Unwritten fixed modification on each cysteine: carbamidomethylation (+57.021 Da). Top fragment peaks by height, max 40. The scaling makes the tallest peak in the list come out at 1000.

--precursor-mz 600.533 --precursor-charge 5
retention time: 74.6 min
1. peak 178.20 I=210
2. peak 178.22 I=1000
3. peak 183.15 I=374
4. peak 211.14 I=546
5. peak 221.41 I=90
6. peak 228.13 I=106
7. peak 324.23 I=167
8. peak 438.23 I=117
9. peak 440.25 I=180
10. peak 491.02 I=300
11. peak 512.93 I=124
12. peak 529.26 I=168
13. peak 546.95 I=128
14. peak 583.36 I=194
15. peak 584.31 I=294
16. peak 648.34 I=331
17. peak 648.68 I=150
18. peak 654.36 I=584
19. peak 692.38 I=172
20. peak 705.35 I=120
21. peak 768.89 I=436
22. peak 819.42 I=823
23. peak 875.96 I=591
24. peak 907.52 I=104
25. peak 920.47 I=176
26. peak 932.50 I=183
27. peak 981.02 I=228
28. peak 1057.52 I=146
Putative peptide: QDLVK[GG]AGVLPLLTGAITHHGHHTDVVR
Confidence: 90%
Explained intensity: 64%
Backbone bonds with an ion: 7 of 26
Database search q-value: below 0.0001
Species: Homo sapiens
Stretches of unproven order: Q1-L9, G14-H18, G20-R27
Peak annotations: {"y8": 920.47, "y9": 1057.52, "y9²⁺": 529.26, "y14²⁺": 768.89, "y14³⁺": 512.93, "y15²⁺": 819.42, "y16²⁺": 875.96, "y16³⁺": 584.31, "y17²⁺": 932.50, "y18²⁺": 981.02, "y18³⁺": 654.36, "b4-H2O": 438.23, "b8-H2O": 907.52, "internal LP-CO": 183.15, "internal LP": 211.14, "internal AGV": 228.13, "internal LPL": 324.23}

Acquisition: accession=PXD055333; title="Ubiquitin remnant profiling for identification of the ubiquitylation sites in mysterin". The sample was taken from Homo sapiens. Recorded for this sample: strain: HEK293T; material: cells; genotype: mysterin RING finger and ATPase mutant (H4014N/K2426A/K2775A) overexpression; extract: K-ε-GG ubiquitin remnant peptide enrichment. Proteins were proteolysed with trypsin. How were the spectra acquired? On Orbitrap Fusion Lumos, using HCD.